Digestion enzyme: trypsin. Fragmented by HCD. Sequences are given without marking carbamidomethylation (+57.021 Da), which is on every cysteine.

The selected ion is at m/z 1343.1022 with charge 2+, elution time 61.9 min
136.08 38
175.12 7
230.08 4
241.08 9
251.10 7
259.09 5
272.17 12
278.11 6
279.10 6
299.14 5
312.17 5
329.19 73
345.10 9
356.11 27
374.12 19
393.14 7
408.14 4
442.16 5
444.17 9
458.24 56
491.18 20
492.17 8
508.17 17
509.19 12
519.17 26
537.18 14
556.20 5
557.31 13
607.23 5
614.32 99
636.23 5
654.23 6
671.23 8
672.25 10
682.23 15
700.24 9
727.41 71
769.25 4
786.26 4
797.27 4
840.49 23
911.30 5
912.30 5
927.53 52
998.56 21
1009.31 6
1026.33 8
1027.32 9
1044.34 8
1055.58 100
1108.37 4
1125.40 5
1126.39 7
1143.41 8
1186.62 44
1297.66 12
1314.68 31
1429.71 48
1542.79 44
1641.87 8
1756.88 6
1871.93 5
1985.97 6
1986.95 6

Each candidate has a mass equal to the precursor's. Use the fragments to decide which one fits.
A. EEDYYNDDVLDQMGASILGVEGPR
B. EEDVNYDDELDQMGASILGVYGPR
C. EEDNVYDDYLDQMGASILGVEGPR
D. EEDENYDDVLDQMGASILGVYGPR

A fits best. The matched b and y ions number 24 for A, 5 for B, 18 for C and 5 for D.

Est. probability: 99%
Labelled peaks:
m/z 136.08: immonium Y
m/z 175.12: y1
m/z 230.08: internal ND
m/z 241.08: b2-H2O
m/z 251.10: internal DY-CO
m/z 259.09: b2
m/z 272.17: y2
m/z 278.11: internal YN
m/z 279.10: internal DY
m/z 312.17: y3-NH3
m/z 329.19: y3
m/z 345.10: internal NDD
m/z 356.11: b3-H2O
m/z 374.12: b3
m/z 393.14: internal YND
m/z 408.14: internal EDY
m/z 442.16: internal DYY
m/z 444.17: internal NDDV
m/z 458.24: y4
m/z 508.17: internal YNDD
m/z 509.19: a4
m/z 519.17: b4-H2O
m/z 537.18: b4
m/z 556.20: internal DYYN
m/z 614.32: y6
m/z 672.25: a5
m/z 682.23: b5-H2O
m/z 700.24: b5
m/z 727.41: y7
m/z 797.27: b6-NH3
m/z 840.49: y8
m/z 911.30: b7-H2O
m/z 927.53: y9
m/z 998.56: y10
m/z 1026.33: b8-H2O
m/z 1027.32: b8-NH3
m/z 1044.34: b8
m/z 1055.58: y11
m/z 1125.40: b9-H2O
m/z 1126.39: b9-NH3
m/z 1143.41: b9
m/z 1186.62: y12
m/z 1297.66: y13-NH3
m/z 1314.68: y13
m/z 1429.71: y14
m/z 1542.79: y15
m/z 1641.87: y16
m/z 1756.88: y17
m/z 1871.93: y18
m/z 1985.97: y19